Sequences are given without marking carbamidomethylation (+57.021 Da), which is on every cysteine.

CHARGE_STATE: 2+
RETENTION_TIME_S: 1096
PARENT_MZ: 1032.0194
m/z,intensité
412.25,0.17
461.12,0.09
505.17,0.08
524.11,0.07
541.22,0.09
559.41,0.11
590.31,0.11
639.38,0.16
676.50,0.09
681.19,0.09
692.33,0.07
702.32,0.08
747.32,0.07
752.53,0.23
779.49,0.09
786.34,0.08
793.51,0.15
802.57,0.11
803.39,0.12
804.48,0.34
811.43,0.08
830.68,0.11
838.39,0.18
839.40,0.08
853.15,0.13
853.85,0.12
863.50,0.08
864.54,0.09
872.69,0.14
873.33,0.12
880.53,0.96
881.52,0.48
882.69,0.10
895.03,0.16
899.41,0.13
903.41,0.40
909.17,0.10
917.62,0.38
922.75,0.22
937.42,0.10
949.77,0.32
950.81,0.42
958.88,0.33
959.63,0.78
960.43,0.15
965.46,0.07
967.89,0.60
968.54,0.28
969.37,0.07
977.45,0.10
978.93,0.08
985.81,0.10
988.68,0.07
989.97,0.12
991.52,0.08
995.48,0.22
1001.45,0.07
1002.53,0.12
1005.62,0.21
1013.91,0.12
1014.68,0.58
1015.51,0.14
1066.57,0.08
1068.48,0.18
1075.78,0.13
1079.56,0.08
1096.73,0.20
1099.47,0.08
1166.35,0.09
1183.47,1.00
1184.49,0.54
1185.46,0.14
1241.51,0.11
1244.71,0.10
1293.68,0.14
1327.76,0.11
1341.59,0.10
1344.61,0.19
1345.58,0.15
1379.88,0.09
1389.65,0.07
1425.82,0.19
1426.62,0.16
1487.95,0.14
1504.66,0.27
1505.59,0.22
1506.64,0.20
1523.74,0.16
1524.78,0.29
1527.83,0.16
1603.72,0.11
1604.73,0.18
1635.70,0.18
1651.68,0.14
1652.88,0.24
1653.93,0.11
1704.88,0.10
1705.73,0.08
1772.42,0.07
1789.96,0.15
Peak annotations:
ion	m/z
y3	412.25
b5-H2O	541.22
b5	559.41
y5	639.38
b6-NH3	702.32
y6	752.53
y14²⁺ or b7-H2O	802.57
b7-NH3	803.39
y15²⁺	853.15
y8-NH3	863.50
y8	880.53
y8 isotope	881.52
y16²⁺	917.62
b17²⁺ or y17-H2O²⁺	958.88
y17²⁺	967.89
y9	995.48
b9	1068.48
y10-NH3	1079.56
y10	1096.73
b10	1183.47
b10 isotope	1184.49
b12-H2O	1293.68
y12	1344.61
y12 isotope	1345.58
y13	1504.66
y13 isotope	1505.59
b14	1523.74
y14	1603.72
b15	1651.68
y15	1704.88
y15 isotope	1705.73
Hits:
#1 KTETVCTFTDGALVQHQK (99%)
PTMs: only the fixed ones; Molecular formula: C88H143N25O30S; Calculated monoisotopic mass: 2062.0153 Da; Mass error: +4.3 ppm; Cleavages seen: 13 of 17; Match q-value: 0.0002; From protein: Fatty acid-binding protein 5 (Fabp5, P55053); Protein's organism: Rattus norvegicus; Observed mass: 2062.024 Da; Order not shown by the fragments: T7-F8, G11-A12, H16-K18

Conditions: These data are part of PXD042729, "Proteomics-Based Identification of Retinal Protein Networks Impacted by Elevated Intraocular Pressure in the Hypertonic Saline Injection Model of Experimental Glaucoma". The specimen is from Rattus norvegicus. The sample: strain: Brown Norway; material: retina. The proteins were cleaved with trypsin. Measured on LTQ Orbitrap Velos. Fragment m/z values are accurate only to about 0.5.